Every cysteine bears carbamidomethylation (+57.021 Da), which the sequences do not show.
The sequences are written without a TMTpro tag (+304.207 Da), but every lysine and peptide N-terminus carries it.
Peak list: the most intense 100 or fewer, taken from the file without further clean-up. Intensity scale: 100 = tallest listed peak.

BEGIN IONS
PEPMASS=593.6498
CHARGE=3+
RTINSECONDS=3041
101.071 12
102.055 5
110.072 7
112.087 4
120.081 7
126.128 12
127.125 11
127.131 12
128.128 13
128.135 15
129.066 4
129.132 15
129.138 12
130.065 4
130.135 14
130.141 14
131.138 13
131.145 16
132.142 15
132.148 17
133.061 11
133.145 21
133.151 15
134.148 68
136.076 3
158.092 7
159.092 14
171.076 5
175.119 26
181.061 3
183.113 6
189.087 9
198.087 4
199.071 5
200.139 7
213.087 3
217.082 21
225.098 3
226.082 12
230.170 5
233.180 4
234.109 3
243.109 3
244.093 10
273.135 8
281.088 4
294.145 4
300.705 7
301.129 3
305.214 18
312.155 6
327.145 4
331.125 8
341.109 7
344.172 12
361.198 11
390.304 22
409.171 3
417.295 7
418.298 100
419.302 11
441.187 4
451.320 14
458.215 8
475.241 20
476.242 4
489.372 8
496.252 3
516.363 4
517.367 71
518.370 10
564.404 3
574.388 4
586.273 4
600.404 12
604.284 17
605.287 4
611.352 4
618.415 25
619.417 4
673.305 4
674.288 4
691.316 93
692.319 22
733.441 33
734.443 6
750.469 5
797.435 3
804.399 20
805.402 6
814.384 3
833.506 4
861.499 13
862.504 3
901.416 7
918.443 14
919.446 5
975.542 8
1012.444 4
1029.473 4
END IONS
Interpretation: LVTDQNISENWR [0.99]
Modified residues: only the fixed ones; Monoisotopic mass: 1777.9284 Da; Precursor mass error: -0.4 ppm; Bond coverage: 11 of 11; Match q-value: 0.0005; From protein: Low molecular weight phosphotyrosine protein phosphatase (ACP1, P24666); Position in protein: 30-41; Protein's organism: Homo sapiens; Residues whose order the peaks leave open: none
Interpreted peaks:
immonium Q 101.071
immonium E 102.055
immonium R-NH3 112.087
reporter 126.128
reporter 127.125
reporter 127.131
reporter 128.128
reporter 128.135
reporter 129.132
reporter 129.138
reporter 130.135
reporter 130.141
reporter 131.138
reporter 131.145
reporter 132.142
reporter 132.148
reporter 133.145
reporter 133.151
reporter 134.148
y1-NH3+ 158.092
immonium W 159.092
y1+ 175.119
int. TD-CO 189.087
int. TD-H2O 199.071
int. TD 217.082
int. QN 243.109
int. DQ 244.093
int. NW-CO 273.135
int. NW 301.129
cleaved tag 305.214
int. SEN 331.125
y2-NH3+ 344.172
y2+ 361.198
a1+ 390.304
b1+ 418.298
b1+ M+1 419.302
y3-NH3+ 458.215
y3+ 475.241
y3+ M+1 476.242
a2+ 489.372
b2+ 517.367
b2+ M+1 518.370
y4-H2O+ 586.273
b3-H2O+ 600.404
y4+ 604.284
y4+ M+1 605.287
b3+ 618.415
b3+ M+1 619.417
y5-H2O+ 673.305
y5-NH3+ 674.288
y5+ 691.316
y5+ M+1 692.319
b4+ 733.441
b4+ M+1 734.443
y6+ 804.399
y6+ M+1 805.402
a5+ 833.506
b5+ 861.499
b5+ M+1 862.504
y7-NH3+ 901.416
y7+ 918.443
y7+ M+1 919.446
b6+ 975.542
y8-NH3+ 1029.473

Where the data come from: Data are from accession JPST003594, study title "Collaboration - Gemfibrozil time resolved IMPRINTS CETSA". The sample was taken from Homo sapiens. Sample conditions: strain: PC3; fraction: 8. Proteins were proteolysed with trypsin. Acquisition: HCD on Q Exactive.